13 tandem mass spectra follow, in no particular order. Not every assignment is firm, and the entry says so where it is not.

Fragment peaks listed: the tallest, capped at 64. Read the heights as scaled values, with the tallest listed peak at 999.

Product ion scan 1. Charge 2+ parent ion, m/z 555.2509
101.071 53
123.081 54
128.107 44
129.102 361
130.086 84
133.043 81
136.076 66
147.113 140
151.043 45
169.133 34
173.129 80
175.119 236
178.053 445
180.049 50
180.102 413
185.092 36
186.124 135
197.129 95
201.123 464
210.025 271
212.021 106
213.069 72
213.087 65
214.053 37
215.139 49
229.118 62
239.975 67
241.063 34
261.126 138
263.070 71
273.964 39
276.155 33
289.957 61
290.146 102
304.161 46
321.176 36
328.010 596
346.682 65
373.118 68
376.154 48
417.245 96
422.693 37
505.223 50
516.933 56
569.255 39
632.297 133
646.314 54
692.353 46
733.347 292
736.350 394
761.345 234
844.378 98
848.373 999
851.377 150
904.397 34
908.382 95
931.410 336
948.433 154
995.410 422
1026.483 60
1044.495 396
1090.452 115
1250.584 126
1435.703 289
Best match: IM(+15.99)DSNDIER selected as M+1, probability 99%
Ions assigned: 175.12 y1, 197.13 b2-64, 261.13 b2, 304.16 y2, 376.15 b3, 417.25 y3, 646.31 y5, 733.35 y6, 848.37 y7, 931.41 y8-64, 995.41 y8

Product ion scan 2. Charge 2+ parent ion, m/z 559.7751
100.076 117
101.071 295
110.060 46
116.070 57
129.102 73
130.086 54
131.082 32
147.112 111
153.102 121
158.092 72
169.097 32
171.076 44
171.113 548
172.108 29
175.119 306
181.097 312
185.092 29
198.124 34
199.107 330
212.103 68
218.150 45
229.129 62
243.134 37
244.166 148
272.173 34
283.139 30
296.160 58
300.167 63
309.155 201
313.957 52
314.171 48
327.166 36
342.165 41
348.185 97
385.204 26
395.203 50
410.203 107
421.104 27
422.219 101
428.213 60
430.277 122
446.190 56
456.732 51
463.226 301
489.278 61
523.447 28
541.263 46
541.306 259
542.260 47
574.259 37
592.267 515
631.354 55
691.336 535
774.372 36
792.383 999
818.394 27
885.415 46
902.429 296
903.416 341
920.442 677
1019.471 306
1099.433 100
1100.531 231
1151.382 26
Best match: (+26.02)-ATQTVENSSR, probability 80%
Ions assigned: 101.07 immonium Q, 158.09 y1-17, 171.11 a2, 175.12 y1, 181.10 b2-18, 199.11 b2, 309.16 b3-18, 327.17 b3, 410.20 b4-18, 428.21 b4, 463.23 y4, 574.26 y5-18, 592.27 y5, 691.34 y6, 774.37 y7-18, 792.38 y7, 902.43 y8-18, 903.42 y8-17, 920.44 y8

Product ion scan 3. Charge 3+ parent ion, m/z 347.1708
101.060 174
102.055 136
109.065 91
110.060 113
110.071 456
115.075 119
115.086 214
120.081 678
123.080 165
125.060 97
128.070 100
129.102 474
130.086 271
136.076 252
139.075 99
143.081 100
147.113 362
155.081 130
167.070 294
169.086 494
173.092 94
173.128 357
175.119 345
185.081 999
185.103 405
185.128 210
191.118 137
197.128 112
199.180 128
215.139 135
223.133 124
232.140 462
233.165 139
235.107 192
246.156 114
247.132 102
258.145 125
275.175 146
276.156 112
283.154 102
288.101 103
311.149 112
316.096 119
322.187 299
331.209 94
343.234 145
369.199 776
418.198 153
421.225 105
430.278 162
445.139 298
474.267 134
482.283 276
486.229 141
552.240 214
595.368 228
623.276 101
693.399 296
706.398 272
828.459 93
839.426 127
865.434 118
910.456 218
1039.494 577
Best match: (+26.02)-EC(+57.02)ELIHGR, probability 90%
Ions assigned: 102.06 immonium E, 110.07 immonium H, 128.07 a1, 175.12 y1, 185.10 y3^2, 232.14 y2, 288.10 a2, 316.10 b2, 369.20 y3, 445.14 b3, 482.28 y4, 595.37 y5, 706.40 y6-18, 1039.49 p

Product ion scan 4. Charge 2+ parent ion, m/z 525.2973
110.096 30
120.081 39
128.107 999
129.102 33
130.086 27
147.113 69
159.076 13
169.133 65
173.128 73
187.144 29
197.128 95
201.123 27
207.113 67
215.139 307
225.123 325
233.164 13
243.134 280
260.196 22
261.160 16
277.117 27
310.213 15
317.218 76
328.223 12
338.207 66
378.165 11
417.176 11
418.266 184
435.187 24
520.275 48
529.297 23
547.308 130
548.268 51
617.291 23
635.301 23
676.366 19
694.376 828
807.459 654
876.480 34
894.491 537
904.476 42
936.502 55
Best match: (+42.01)-LSIFETGIK, probability 80%
Ions assigned: 120.08 immonium F, 128.11 a1, 129.10 y1-18, 130.09 y1-17, 147.11 y1, 159.08 internal TG, 201.12 y4-17^2, 215.14 a2, 225.12 b2-18, 233.16 internal IF-28, 243.13 b2, 260.20 y2, 261.16 internal IF, 277.12 internal FE, 317.22 y3, 328.22 a3, 338.21 b3-18, 378.17 internal FET, 418.27 y4, 435.19 internal FETG, 529.30 y5-18, 547.31 y5, 676.37 y6-18, 694.38 y6, 807.46 y7, 876.48 y8-18, 894.49 y8

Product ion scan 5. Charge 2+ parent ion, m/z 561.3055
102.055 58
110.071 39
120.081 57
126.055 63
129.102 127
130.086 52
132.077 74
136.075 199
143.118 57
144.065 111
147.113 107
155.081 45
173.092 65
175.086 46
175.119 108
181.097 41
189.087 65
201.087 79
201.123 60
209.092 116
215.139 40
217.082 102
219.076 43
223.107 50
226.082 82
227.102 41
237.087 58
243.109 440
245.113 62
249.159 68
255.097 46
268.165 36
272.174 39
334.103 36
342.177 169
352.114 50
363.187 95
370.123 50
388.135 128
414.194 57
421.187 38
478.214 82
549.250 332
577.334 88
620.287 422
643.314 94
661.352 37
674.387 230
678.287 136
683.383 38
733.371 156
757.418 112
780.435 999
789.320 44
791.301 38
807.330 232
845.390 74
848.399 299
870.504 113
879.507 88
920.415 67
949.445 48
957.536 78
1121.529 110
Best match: NQVPGVSPAPR, probability 98%
Ions assigned: 175.12 y1, 226.08 b2-17, 243.11 b2, 272.17 y2, 342.18 b3, 683.38 y7, 780.44 y8, 879.51 y9

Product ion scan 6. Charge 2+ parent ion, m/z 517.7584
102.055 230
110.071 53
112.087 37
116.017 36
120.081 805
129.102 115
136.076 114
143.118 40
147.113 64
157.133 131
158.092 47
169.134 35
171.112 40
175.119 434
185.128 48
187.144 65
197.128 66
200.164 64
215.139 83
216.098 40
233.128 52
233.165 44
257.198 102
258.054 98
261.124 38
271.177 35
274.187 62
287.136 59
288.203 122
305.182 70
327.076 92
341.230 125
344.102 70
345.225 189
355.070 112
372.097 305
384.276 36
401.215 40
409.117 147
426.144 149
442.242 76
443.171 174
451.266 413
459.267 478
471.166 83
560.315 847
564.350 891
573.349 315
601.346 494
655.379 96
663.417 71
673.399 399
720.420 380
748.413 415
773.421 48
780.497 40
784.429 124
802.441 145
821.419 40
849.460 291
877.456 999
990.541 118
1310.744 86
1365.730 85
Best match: C(+57.02)N(-17.03)NVLYLR, probability 40%; else C(+57.02)NN(-17.03)VLYLR, probability 35%
These differ only in where the modification sits.
Ions assigned for the first candidate: 112.09 immonium R-17, 136.08 immonium Y, 158.09 y1-17, 175.12 y1, 258.05 b2, 271.18 y2-17, 288.20 y2, 344.10 a3, 355.07 b3-17, 372.10 b3, 443.17 a4, 451.27 y3, 471.17 b4, 564.35 y4, 663.42 y5

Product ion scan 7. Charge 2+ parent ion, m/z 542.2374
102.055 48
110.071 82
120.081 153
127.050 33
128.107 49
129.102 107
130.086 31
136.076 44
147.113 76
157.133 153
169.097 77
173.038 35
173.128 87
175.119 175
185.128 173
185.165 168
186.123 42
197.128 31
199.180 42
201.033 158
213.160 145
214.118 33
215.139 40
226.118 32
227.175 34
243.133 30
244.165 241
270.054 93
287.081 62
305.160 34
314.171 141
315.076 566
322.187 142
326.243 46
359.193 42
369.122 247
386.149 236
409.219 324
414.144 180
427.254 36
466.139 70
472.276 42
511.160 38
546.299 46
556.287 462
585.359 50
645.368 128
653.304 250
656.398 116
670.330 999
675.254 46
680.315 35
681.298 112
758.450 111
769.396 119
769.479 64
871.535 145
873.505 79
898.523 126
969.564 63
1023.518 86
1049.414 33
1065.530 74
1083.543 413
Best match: C(+39.99)GNVNFSFR, probability 75%
Ions assigned: 120.08 immonium F, 173.04 a2, 175.12 y1, 186.12 internal NV-28, 201.03 b2, 214.12 internal NV, 287.08 a3, 305.16 y2-17, 315.08 b3, 322.19 y2, 386.15 a4, 409.22 y3, 414.14 b4, 511.16 b5-17, 556.29 y4, 653.30 y5-17, 670.33 y5, 675.25 b6, 769.40 y6

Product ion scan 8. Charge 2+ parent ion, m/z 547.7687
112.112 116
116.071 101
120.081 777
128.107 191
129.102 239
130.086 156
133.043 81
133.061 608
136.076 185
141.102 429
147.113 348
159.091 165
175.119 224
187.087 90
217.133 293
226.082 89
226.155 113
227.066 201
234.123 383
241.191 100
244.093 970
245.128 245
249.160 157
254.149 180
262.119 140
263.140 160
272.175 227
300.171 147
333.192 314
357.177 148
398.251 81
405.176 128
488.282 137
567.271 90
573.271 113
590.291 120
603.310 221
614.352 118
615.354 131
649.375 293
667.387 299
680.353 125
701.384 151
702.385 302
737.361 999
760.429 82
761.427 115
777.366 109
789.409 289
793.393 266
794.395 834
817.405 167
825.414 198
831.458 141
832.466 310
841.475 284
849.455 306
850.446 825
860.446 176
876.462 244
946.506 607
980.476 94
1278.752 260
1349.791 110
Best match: DQIFQEWK selected as M+1, probability 99%
Ions assigned: 120.08 immonium F, 129.10 y1-18, 130.09 y1-17, 147.11 y1, 159.09 immonium W, 226.08 b2-18, 227.07 b2-17, 244.09 b2, 333.19 y2, 357.18 b3, 405.18 internal FQE, 573.27 y4-17, 590.29 y4, 737.36 y5, 850.45 y6

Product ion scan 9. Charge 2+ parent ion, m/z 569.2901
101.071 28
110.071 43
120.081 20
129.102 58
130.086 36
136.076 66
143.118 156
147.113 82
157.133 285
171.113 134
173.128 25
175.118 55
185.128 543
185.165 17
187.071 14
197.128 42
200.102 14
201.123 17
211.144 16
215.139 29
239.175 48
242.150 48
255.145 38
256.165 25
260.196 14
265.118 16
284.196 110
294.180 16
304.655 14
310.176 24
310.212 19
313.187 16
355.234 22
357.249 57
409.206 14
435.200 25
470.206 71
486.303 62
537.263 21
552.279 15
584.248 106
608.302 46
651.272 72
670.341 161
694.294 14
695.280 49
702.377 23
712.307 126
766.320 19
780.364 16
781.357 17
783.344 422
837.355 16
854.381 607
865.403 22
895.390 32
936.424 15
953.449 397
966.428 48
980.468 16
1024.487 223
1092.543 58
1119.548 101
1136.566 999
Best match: RYDTDLTPR selected as M+1, probability 80%
Ions assigned: 136.08 immonium Y, 175.12 y1, 255.15 y2-17, 409.21 y7^2, 435.20 b3, 486.30 y4, 651.27 b5, 702.38 y6, 865.40 b7, 980.47 y8, 1136.57 p

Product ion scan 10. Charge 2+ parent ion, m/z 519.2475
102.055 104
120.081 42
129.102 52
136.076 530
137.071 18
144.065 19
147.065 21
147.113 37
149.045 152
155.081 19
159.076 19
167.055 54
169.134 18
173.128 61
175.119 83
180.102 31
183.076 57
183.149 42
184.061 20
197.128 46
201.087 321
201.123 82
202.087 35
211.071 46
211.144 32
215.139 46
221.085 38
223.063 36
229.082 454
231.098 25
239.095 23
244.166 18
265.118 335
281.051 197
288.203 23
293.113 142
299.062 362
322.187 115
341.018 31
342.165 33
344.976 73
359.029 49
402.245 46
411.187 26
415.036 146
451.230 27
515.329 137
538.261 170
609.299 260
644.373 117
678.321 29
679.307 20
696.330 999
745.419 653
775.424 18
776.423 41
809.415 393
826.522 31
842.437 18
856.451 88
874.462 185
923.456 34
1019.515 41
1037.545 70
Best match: (+42.01)-GEISASEFR, probability 70%
Ions assigned: 102.06 immonium E, 120.08 immonium F, 159.08 internal SA, 173.13 internal IS-28, 175.12 y1, 201.09 a2, 201.12 internal IS, 211.07 b2-18, 229.08 b2, 322.19 y2, 342.17 b3, 411.19 b4-18, 451.23 y3, 538.26 y4, 609.30 y5, 678.32 y6-18, 679.31 y6-17, 696.33 y6, 809.42 y7

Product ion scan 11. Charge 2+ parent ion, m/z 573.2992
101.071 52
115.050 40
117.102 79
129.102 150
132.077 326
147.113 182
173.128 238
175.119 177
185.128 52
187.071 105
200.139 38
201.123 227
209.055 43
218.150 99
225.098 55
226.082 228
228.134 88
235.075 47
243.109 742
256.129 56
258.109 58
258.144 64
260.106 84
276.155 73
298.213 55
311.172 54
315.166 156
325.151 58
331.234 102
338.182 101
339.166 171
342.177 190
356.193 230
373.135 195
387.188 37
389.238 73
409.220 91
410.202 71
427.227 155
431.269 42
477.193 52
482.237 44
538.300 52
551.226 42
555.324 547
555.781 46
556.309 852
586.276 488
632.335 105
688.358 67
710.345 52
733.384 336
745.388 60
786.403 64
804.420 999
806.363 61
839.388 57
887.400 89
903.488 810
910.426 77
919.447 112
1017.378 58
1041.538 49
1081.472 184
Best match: NQVATNTLER, probability 99%
Ions assigned: 101.07 immonium Q, 175.12 y1, 225.10 b2-18, 226.08 b2-17, 243.11 b2, 325.15 b3-17, 342.18 b3, 632.34 y5, 733.38 y6, 786.40 y7-18, 804.42 y7, 903.49 y8

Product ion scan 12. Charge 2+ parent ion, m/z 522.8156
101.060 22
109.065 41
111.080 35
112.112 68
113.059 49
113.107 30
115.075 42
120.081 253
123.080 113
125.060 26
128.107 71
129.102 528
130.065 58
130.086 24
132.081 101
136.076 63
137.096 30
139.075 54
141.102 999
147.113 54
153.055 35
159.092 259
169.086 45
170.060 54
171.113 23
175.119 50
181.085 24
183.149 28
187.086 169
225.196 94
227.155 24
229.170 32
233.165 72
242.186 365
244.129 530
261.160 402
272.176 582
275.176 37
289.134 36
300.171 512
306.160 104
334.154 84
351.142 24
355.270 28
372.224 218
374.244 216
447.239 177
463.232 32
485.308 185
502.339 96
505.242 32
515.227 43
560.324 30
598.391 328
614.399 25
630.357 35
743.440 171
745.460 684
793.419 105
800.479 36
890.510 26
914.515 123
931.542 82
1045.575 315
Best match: IWFLLKPQ, probability 99%
Ions assigned: 120.08 immonium F, 159.09 immonium W, 233.17 internal FL-28, 242.19 internal LK, 244.13 y2, 261.16 internal FL, 272.18 a2, 300.17 b2, 306.16 internal WF-28, 334.15 internal WF, 355.27 internal LLK, 372.22 y3, 374.24 internal FLL, 447.24 b3, 485.31 y4, 502.34 internal FLLK, 560.32 b4, 598.39 y5, 745.46 y6, 914.52 y7-17, 931.54 y7

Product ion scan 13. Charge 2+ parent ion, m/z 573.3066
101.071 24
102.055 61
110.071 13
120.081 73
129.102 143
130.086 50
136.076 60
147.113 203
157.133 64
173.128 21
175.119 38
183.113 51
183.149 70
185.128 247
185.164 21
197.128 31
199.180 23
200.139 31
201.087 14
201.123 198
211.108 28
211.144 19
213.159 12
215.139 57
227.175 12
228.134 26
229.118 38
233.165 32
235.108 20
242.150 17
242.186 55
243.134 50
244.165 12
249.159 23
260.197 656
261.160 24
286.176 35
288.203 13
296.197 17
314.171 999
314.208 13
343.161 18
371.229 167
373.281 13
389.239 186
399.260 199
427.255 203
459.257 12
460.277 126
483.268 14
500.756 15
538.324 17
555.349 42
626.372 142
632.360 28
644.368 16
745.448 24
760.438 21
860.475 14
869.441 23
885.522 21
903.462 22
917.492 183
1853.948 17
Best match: (+42.01)-SVGDLTAAELK, probability 90%
Ions assigned: 102.06 a1, 129.10 y1-18, 130.09 y1-17, 147.11 y1, 201.12 a2, 211.11 b2-18, 229.12 b2, 242.19 y2-18, 260.20 y2, 286.18 internal LTA, 314.17 internal AEL, 371.23 y3-18, 389.24 y3, 460.28 y4, 632.36 y6, 745.45 y7, 860.48 y8, 917.49 y9

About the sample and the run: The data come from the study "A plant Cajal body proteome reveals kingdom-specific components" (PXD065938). The sample comes from Nicotiana benthamiana. Formaldehyde-fixed leaves; FANS then FAPS of CoilinA-GFP particles, ultracentrifugation; or TurboID biotin labelling with streptavidin enrichment. SDS-PAGE in-gel digestion, C18 StageTips; nanoLC-MS/MS on Exploris 480 (top20 HCD) or Q Exactive HF (top7). Enzymatic digestion was performed using trypsin. Note that fragments of known charge are reported as if singly charged.